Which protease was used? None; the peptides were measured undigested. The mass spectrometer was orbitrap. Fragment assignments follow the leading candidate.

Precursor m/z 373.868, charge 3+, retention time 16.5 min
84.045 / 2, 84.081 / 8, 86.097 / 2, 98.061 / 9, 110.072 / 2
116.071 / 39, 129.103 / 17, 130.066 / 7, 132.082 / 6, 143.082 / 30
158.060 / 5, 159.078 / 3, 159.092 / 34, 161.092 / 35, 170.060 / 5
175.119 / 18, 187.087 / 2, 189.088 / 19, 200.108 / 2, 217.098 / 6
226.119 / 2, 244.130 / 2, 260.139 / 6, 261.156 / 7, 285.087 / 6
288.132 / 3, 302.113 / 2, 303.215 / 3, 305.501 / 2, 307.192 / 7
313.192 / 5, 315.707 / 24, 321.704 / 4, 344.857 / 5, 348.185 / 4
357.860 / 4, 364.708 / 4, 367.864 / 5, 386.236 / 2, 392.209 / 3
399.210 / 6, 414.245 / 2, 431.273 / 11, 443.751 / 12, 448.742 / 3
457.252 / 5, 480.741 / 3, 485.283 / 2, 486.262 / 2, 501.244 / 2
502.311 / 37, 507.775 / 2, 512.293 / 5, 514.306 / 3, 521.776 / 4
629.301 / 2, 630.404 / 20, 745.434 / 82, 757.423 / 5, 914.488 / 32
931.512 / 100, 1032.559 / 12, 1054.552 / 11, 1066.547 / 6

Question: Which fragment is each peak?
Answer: y1 +R 175.119 | y2 +K 303.215 | y3 +Q 431.273 | y4 +A 502.311 | y5 +K 630.404 | y5^2+ 315.707 | y6 +D 745.434 | y7 +W 931.512 | y8 +T 1032.559 | y8^3+ 344.857 | b2 +ST 189.088 | y3-17 414.245 | y4-17 485.283 | y5-17^2+ 307.192 | y6-17^2+ 364.708 | y7-17 914.488 | y7-18^2+ 457.252 | y8-18^2+ 507.775 | a2 161.092 | p-18^3+ 367.864 | int DK 244.130 | int WD 302.113 | int WDKA 501.244 | immonium Q-17 84.045 | immonium K-17 84.081 | immonium W 159.092

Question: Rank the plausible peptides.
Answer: STWDKAQKR
Estimated confidence: very high